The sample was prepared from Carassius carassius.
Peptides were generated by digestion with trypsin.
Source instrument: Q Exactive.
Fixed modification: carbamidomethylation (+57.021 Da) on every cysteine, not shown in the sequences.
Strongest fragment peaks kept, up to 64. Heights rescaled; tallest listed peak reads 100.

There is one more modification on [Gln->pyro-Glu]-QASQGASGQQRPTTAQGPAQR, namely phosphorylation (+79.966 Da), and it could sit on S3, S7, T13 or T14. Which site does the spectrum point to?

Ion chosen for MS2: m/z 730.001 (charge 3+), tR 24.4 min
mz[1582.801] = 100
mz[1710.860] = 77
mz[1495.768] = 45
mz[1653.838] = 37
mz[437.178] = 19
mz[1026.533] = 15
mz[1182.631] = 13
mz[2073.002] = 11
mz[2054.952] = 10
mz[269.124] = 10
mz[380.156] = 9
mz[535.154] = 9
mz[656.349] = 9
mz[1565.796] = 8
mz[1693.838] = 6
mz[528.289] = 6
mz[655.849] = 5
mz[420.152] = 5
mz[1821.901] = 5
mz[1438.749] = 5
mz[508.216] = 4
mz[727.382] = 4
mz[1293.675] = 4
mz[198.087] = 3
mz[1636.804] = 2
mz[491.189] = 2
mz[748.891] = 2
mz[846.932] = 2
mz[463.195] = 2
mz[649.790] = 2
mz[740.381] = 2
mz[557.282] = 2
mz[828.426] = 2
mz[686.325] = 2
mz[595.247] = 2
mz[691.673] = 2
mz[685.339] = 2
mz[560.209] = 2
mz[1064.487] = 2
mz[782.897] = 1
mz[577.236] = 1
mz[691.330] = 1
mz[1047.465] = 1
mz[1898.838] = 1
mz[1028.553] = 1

The site that agrees with y15+ at 1582.801, y16+ at 1653.838 and y17+ at 1710.860 is S3 and not S7. The observation of y14+ at 1495.768, y15+ at 1582.801 and y17+ at 1710.860 is consistent with S3 and inconsistent with T13. The ion evidence from y14+ at 1495.768, y15+ at 1582.801 and y17+ at 1710.860 matches a modified S3 and not a modification on T14. Site assignment: S3 ([Gln->pyro-Glu]-QAS[Phospho]QGASGQQRPTTAQGPAQR).

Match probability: 95%
Fragment annotation:
380.156	b4-H3PO4+
437.178	b5-H3PO4+
508.216	b6-H3PO4+
528.289	y5+
535.154	b5+
595.247	b7-H3PO4+
655.849	y12++
656.349	y6+
727.382	y7+
782.897	y15-H2O++
828.426	y8+
846.932	y17-H2O++
1026.533	y10+
1064.487	b11-H3PO4+
1182.631	y11+
1293.675	y12-NH3+
1438.749	y13+
1495.768	y14+
1582.801	y15+
1636.804	y16-NH3+
1653.838	y16+
1693.838	y17-NH3+
1710.860	y17+
1821.901	y18-NH3+